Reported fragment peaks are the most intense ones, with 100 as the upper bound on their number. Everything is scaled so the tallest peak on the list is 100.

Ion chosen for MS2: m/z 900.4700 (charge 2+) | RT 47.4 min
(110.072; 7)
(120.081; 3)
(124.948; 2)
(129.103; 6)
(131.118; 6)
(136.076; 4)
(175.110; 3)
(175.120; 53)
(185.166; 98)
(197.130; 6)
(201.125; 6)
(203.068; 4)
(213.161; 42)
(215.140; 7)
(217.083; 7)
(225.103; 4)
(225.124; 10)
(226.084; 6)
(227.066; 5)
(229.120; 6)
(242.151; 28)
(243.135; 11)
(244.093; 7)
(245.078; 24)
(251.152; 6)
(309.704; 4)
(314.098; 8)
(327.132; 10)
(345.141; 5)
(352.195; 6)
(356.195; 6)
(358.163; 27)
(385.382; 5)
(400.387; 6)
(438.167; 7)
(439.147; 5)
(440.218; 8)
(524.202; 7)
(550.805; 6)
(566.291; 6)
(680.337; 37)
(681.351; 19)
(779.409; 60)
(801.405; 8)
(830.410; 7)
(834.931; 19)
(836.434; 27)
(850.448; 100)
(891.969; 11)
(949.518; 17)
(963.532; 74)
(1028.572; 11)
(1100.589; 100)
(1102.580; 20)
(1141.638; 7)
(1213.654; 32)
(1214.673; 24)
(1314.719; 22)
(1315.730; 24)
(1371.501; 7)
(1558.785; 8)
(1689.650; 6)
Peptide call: LQNETLHLAVNYIDR picked at isotope +1
Match confidence: fairly high, 90%
Modifications: none
Intensity explained: 62%
Cleavages seen: 10 of 14
Taxon: Homo sapiens
Precursor neutral mass: 1798.925 Da (M+1 peak)
Stretches of unproven order: L1-Q2, T5-L6, Y12-D14
Fragment matches: y1 175.120; y4 566.291; y5 680.337; y6 779.409; y7 850.448; y8 963.532; y9 1100.589; y9²⁺ 550.805; y11 1314.719; b2 242.151; b3 356.195; b7 836.434; b8 949.518; y14-NH3²⁺ 834.931; b2-NH3 225.124; b6-H2O 681.351; b10-NH3 1102.580; TL-H2O internal 197.130; ID-CO internal 201.125; TL internal 215.140; NE-H2O internal 226.084; ID internal 229.120; NE internal 244.093; LH internal 251.152; NET-H2O internal 327.132; NET internal 345.141; imm(H) 110.072; imm(Y) 136.076; y11 13C 1315.730

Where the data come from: In terms of species, the sample is from Homo sapiens. The peptides come from proteins digested with trypsin. The fragments were produced by HCD.